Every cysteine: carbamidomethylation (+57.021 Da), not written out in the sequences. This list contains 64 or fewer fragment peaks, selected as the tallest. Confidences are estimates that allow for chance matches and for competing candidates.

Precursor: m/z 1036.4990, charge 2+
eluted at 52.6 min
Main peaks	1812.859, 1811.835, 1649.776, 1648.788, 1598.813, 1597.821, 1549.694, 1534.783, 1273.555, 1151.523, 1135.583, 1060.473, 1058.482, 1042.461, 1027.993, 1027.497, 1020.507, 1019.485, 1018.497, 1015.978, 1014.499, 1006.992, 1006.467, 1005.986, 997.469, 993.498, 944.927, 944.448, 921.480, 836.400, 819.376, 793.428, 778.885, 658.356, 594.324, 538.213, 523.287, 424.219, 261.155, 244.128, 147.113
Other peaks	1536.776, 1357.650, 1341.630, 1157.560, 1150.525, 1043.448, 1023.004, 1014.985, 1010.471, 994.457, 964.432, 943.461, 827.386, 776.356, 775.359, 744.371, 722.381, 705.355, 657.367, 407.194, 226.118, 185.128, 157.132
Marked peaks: 147.113: y1, 261.155: y2, 424.219: y3, 523.287: y4, 594.324: y5, 722.381: y6, 793.428: y7, 921.480: y9, 944.448: y18(2+), 185.128: b2, 1151.523: b11, 1648.788: b17, 1811.835: b18, 244.128: y2-17, 407.194: y3-17, 705.355: y6-17, 1018.497: y10-17, 1019.485: b10-18, 157.132: a2, 1027.497: parent-18(2+), 1027.993: parent-17(2+)
Ranked matches:
#1 ALTDNAQSLVNGAAQAVYNK plus an aluminium ion in place of three protons (+23.958 Da), site not determined [0.40]
#2 none of these [0.60]
Measured neutral mass: 2070.983 Da

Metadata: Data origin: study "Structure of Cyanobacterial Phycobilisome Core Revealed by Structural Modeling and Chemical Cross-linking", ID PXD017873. Sampled organism(s): Synechocystis sp. PCC 6803 substr. GT-S. The sample: treatment: BS3 chemical cross-linking. Proteins were proteolysed with trypsin. Data were collected on Q Exactive HF.